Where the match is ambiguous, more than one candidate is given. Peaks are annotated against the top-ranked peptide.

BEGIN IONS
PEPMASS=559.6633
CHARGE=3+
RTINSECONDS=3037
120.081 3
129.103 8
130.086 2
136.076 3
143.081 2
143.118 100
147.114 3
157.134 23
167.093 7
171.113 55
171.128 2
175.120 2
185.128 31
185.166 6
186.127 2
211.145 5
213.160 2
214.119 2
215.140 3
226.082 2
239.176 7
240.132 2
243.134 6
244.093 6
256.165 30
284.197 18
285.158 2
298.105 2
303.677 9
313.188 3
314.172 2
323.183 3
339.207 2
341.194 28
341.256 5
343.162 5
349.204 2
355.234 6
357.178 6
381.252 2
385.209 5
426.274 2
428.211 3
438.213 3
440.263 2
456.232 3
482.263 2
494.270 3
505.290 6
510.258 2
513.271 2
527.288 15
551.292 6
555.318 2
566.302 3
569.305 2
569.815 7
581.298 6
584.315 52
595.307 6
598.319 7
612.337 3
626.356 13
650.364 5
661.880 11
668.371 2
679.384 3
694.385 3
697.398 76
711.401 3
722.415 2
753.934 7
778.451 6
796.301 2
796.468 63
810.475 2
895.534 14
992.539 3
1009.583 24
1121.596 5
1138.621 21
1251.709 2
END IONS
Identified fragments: 147.114 = y1; 341.194 = y2; 440.263 = y3; 527.288 = y4; 584.315 = y5; 697.398 = y6; 349.204 = y6²⁺; 796.468 = y7; 895.534 = y8; 1009.583 = y9; 505.290 = y9²⁺; 1138.621 = y10; 569.815 = y10²⁺; 1251.709 = y11; 626.356 = y11²⁺; 661.880 = y12²⁺; 753.934 = y14²⁺; 171.113 = b2; 284.197 = b3; 355.234 = b4; 426.274 = b5; 129.103 = y1-H2O; 130.086 = y1-NH3; 323.183 = y2-H2O; 566.302 = y5-H2O; 679.384 = y6-H2O; 778.451 = y7-H2O; 1121.596 = y10-NH3; 143.118 = a2; 143.081 = AA internal; 157.134 = LA-CO internal; 185.128 = LA internal; 185.166 = VL-CO internal; 213.160 = VL internal; 214.119 = NV internal; 215.140 = LE-CO internal; 226.082 = EN-H2O internal; 243.134 = LE internal; 244.093 = EN internal; 256.165 = LAA internal; 313.188 = NVV internal; 314.172 = ALE internal; 343.162 = ENV internal; 357.178 = LEN internal; 385.209 = AALE internal; 428.211 = ALEN internal; 438.213 = GSVH[Carbamidomethyl] internal
Suggested sequence: AVLAALENVVLGSVH[Carbamidomethyl]K
Probability: 90%
Modified residues: carbamidomethylation on H15; Theoretical neutral mass: 1675.9621 Da; Intensity explained: 85%; Bond coverage: 14 of 15; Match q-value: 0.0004; Measured neutral mass: 1675.968 Da; Order not shown by the fragments: A1-V2

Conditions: The sample analysed here came from Burkholderia sp. H5.7(2011). Sample details: strain: SRS-46; genome: SAMN08567954; material: cells; treatment: untreated (no uranium); dose: 0 µM uranium; time: 1 day; medium: 4 M medium with 0.04% yeast extract. Proteolytic enzyme: trypsin. For these measurements the instrument was Q Exactive.